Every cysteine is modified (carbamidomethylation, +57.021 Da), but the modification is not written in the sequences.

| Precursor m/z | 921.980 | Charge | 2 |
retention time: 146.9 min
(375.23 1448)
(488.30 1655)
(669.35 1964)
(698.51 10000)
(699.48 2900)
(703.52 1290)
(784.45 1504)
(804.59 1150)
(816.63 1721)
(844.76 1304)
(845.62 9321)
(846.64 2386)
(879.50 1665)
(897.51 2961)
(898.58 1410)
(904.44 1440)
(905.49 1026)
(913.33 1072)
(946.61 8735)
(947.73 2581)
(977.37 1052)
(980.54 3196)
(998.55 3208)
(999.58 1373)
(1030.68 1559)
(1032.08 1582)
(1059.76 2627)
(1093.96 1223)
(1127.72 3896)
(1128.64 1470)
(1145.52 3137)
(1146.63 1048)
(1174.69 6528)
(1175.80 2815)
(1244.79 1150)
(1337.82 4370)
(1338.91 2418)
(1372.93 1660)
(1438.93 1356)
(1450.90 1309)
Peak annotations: 375.23 (y3 +IDK) | 698.51 (y6 +PIL) | 845.62 (y7 +F) | 946.61 (y8 +T) | 1059.76 (y9 +L) | 1174.69 (y10 +D) | 1337.82 (y11 +Y) | 1438.93 (y12 +T) | 669.35 (b6) | 784.45 (b7 +D) | 897.51 (b8 +L) | 998.55 (b9 +T) | 1145.52 (b10 +F) | 879.50 (b8-H2O) | 980.54 (b9-H2O) | 488.30 (b5-H2O or y4) | 913.33 (parent-H2O(2+)) | 699.48 (y6 M+1) | 846.64 (y7 M+1) | 898.58 (b8 M+1) | 947.73 (y8 M+1) | 999.58 (b9 M+1) | 1146.63 (b10 M+1) | 1175.80 (y10 M+1) | 1338.91 (y11 M+1)
Proposed peptides:
  AFADTYDLTFPILIDK 0.99
Mods: none
Chemical formula: C88H131N17O26
Calculated monoisotopic mass: 1841.9451 Da
Explained intensity: 78%
Cleavages seen: 8 of 15
Source protein: Thioredoxin-like protein YneN (yneN, O31820)
Species: Bacillus subtilis
Precursor neutral mass: 1841.945 Da

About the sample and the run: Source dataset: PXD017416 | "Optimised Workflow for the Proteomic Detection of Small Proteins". Sample from Bacillus subtilis subsp. subtilis str. 168. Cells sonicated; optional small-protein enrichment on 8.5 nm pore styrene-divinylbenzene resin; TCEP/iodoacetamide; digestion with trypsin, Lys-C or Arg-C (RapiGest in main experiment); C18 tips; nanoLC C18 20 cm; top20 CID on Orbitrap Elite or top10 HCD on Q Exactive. Proteins were digested with trypsin. Fragmentation used: CID. MS2 resolution: low (0.5 m/z tolerance).